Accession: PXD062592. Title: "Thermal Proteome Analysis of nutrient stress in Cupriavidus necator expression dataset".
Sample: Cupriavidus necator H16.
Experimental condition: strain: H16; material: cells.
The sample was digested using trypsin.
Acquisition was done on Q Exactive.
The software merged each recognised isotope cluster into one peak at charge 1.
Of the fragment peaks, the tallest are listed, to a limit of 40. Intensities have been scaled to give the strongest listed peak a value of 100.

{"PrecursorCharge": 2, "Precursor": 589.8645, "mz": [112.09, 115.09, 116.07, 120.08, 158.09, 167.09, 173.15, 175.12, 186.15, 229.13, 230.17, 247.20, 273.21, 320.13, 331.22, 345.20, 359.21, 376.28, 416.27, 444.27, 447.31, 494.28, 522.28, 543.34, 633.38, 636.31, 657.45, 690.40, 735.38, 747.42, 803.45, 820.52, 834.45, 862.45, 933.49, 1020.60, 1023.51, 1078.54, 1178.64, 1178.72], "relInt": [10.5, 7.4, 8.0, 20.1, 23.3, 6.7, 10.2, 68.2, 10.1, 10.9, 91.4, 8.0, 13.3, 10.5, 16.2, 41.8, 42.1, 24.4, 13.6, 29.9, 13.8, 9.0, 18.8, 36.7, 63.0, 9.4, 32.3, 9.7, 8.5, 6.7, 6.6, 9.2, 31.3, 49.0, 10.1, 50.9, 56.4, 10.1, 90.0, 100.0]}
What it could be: {"[TMT6plex]-AAVANFK[TMT6plex]": 0.35}
Precursor neutral mass: 1177.714 Da
Peak identities: Imm-F 120.08, cleaved tag 230.17, a1 273.21, y1 376.28, b6 803.45, precursor 1178.72